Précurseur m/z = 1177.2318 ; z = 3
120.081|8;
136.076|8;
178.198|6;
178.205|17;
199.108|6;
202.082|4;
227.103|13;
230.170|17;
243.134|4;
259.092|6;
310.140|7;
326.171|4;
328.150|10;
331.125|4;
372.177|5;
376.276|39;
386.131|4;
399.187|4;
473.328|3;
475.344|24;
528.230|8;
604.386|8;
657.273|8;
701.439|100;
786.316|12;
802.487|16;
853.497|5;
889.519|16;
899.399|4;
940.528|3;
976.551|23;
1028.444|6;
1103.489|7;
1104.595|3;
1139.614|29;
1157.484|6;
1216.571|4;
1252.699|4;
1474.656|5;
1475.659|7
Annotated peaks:
F immonium: 120.081
Y immonium: 136.076
int TP: 199.108
int NS: 202.082
int PE: 227.103
intact tag: 230.170
int EL: 243.134
int EE: 259.092
int PET-H2O: 310.140
int PEV: 326.171
int PET: 328.150
int SEN: 331.125
int EEL: 372.177
y1: 376.276
int PETA: 399.187
y2: 475.344
int PETAE: 528.230
y3: 604.386
int PETAEE: 657.273
y4: 701.439
y5: 802.487
y6: 889.519
y7: 976.551
b10: 1103.489
y8: 1139.614
b11: 1216.571
y9: 1252.699
b13: 1474.656
b13 M+1: 1475.659
Top candidate: IGFPETAEEELEEIASENSDSIYSSTPEVK(tmt) [strong, 90%]
Modifications: a TMT 6/10/11-plex tag on K30; Calculated monoisotopic mass: 3528.6722 Da; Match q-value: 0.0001

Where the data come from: Species: Mus musculus. Conditions of this sample: run type: fraction series; material: liver; genotype: Hlcs floxed; time: 24 h fasted; tmt mix: eGFP-injected control and iCre-injected Hlcs liver knockout; fraction: 9. Protease: trypsin. Fragment spectra were generated by HCD and measured on Orbitrap Fusion Lumos.